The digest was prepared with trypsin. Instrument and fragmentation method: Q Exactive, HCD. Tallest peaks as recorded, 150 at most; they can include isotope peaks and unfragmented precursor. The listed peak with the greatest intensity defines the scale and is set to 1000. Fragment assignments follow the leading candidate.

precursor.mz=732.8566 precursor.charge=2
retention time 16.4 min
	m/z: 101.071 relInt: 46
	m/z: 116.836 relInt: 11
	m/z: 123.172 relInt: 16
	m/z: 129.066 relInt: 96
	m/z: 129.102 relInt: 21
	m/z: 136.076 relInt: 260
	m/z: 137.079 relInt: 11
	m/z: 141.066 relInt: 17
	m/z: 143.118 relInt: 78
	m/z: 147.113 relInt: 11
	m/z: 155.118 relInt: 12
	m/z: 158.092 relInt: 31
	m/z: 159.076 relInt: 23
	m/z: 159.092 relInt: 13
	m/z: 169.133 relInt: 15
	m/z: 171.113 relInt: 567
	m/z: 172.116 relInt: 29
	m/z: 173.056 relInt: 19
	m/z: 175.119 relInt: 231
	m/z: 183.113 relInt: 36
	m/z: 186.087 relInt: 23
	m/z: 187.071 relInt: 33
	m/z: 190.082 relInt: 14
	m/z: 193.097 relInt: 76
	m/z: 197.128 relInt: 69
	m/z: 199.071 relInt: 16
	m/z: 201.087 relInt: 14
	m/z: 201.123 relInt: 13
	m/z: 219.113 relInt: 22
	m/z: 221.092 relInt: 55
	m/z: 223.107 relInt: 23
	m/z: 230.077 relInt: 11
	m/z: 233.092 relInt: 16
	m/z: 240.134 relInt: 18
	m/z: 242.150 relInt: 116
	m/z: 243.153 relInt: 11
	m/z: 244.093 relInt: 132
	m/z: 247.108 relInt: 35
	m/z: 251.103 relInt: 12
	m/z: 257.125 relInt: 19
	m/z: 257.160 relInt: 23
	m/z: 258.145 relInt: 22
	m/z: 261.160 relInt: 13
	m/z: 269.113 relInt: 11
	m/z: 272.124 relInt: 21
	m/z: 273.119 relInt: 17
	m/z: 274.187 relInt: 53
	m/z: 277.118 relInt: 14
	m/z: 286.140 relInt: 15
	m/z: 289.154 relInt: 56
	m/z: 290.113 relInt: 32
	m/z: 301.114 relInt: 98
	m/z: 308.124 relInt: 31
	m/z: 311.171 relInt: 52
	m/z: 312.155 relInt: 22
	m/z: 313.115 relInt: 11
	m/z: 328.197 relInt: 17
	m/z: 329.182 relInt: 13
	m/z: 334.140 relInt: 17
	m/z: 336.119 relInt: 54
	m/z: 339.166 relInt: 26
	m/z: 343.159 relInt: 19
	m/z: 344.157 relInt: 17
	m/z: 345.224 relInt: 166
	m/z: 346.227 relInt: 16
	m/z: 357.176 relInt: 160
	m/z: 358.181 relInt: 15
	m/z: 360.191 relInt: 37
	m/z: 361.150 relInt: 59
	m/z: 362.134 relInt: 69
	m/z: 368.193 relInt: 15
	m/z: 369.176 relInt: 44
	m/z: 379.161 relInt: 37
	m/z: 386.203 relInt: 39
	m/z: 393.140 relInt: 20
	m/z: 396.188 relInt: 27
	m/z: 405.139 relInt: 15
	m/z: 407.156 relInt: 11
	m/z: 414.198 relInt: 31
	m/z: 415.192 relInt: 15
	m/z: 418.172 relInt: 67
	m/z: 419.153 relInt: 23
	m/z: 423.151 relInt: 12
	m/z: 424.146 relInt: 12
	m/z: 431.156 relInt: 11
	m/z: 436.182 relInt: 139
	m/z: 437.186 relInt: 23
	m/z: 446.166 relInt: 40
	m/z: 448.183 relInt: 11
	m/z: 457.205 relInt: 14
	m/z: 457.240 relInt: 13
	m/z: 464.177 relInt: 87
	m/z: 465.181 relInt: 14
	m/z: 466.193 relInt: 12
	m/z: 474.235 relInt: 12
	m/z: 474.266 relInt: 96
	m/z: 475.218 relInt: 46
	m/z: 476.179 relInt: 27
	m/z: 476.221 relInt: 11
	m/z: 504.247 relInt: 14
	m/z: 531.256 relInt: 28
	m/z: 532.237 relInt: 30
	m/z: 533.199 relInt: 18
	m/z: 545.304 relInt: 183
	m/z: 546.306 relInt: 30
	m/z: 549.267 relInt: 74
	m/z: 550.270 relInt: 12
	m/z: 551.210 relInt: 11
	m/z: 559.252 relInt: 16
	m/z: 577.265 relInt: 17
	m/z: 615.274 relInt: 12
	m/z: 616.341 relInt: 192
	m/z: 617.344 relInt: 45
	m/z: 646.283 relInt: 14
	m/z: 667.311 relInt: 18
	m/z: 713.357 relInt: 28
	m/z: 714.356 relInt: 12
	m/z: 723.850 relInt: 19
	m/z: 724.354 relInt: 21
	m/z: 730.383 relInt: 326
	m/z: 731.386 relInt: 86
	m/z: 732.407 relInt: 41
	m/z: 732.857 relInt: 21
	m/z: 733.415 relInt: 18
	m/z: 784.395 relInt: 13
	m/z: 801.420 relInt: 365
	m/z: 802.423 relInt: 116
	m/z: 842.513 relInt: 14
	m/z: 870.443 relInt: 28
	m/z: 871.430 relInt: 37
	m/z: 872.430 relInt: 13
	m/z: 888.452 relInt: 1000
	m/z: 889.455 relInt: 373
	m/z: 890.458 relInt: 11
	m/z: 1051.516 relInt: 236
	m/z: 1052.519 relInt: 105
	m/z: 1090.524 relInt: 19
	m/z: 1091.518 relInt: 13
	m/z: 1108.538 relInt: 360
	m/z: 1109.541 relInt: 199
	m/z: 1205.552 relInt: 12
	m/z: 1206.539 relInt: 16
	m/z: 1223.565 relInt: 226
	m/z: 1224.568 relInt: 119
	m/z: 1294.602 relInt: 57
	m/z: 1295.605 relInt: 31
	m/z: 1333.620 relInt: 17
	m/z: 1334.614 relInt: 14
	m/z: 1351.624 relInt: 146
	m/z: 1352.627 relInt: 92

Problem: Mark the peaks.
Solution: 175.119: y1; 274.187: y2; 345.224: y3; 474.266: y4; 545.304: y5; 616.341: y6; 730.383: y7; 801.420: y8; 888.452: y9; 1051.516: y10; 1108.538: y11; 1223.565: y12; 1294.602: y13; 1351.624: y14; 171.113: b2; 242.150: b3; 357.176: b4; 414.198: b5; 577.265: b6; 158.092: y1-NH3; 257.160: y2-NH3; 328.197: y3-NH3; 457.240: y4-NH3; 713.357: y7-NH3; 784.395: y8-NH3; 870.443: y9-H2O; 871.430: y9-NH3; 1090.524: y11-H2O; 1205.552: y12-H2O; 1206.539: y12-NH3; 1333.620: y14-H2O; 667.311: y14-H2O(2+); 339.166: b4-H2O; 396.188: b5-H2O; 559.252: b6-H2O; 646.283: b7-H2O; 143.118: a2; 329.182: a4; 386.203: a5; 549.267: a6; 723.850: prec-H2O(2+); 732.857: prec(2+); 101.071: internal GA-CO; 129.066: internal GA; 141.066: internal SA-H2O; 159.076: internal SA; 173.056: internal DG; 186.087: internal AN; 187.071: internal AD; 193.097: internal GY-CO; 201.087: internal AE; 221.092: internal GY; 223.107: internal YS-CO; 233.092: internal YS-H2O; 244.093: internal GAD; 251.103: internal YS; 257.125: internal ANA; 272.124: internal AAE; 273.119: internal SAN; 290.113: internal GYS-H2O; 301.114: internal GADG; 308.124: internal GYS; 336.119: internal DGY; 343.159: internal AAEA; 344.157: internal SANA; 379.161: internal GYSA; 407.156: internal ADGY; 423.151: internal DGYS; 436.182: internal YSAN; 136.076: imm Y; 137.079: imm Y M+1; 172.116: b2 M+1; 243.153: b3 M+1; 346.227: y3 M+1; 358.181: b4 M+1; 437.186: internal YSAN M+1; 546.306: y5 M+1; 550.270: a6 M+1; 617.344: y6 M+1; 714.356: y7-NH3 M+1; 724.354: prec-H2O(2+) M+1; 731.386: y7 M+1; 802.423: y8 M+1; 872.430: y9-NH3 M+1; 889.455: y9 M+1; 890.458: y9 M+2; 1052.519: y10 M+1; 1091.518: y11-H2O M+1; 1109.541: y11 M+1; 1224.568: y12 M+1; 1295.605: y13 M+1; 1334.614: y14-H2O M+1; 1352.627: y14 M+1

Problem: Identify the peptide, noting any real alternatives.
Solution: IGADGYSANAAEAVR 0.99